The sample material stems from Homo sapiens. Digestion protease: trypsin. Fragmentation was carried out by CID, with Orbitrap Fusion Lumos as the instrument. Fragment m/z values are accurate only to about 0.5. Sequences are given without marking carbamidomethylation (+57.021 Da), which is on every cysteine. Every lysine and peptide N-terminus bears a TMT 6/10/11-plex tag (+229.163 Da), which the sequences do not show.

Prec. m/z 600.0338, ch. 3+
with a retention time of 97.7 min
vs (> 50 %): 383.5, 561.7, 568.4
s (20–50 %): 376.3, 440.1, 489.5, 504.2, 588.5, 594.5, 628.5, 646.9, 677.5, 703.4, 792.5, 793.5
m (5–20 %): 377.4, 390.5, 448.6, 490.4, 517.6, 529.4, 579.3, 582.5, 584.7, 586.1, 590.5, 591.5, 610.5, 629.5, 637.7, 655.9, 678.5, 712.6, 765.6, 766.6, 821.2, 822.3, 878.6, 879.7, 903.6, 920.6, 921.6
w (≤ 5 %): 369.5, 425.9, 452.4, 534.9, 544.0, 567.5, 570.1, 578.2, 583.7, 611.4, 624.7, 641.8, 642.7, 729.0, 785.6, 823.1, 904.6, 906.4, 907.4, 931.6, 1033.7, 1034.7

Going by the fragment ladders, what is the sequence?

Neutral precursor mass: 1797.080 Da, from m/z 600.0338 at charge 3+.

y series, C-terminal end first, starting from the mass of water plus a proton (19.018):
y1 376.3: +357.3 = K(+229.16)
y2 489.5: +113.2 = L/I
y3 590.5: +101.0 = T
y4 677.5: +87.0 = S
y5 792.5: +115.0 = D
y6 920.6: +128.1 = Q
y7 1033.7: +113.1 = L/I
What is left from the last y ion to MH+: 764.4 = an unread stretch

b series, N-terminal residue first, counted from a proton (1.007):
b(n) 529.4: +528.4 = perhaps L/I + W, after taking off the terminal +229.16 (order unknown)
b(n) 628.5: +99.1 = V
b(n) 765.6: +137.1 = H
b(n) 878.6: +113.0 = L/I

These singly charged ions give only part of the sequence: [gap 528.4]VHLQDSTLK. L stands for leucine or isoleucine, which have the same mass.

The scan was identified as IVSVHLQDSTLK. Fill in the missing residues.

528.4: [TMT6plex]-IVS, 528.347 by calculation
Peptide mass: 1797.077 Da (calculated).

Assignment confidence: 99%
Peak labels: 376.3: y1, 377.4: y1 isotope, 383.5: b5^2+, 440.1: b6^2+, 489.5: y2, 504.2: b7^2+, 517.6: y7^2+, 529.4: b3, 561.7: b8^2+, 586.1: y8^2+, 590.5: y3, 610.5: b4-18, 611.4: b4-18 isotope, 628.5: b4, 629.5: b4 isotope, 677.5: y4, 765.6: b5, 792.5: y5, 878.6: b6, 903.6: y6-17, 920.6: y6, 1033.7: y7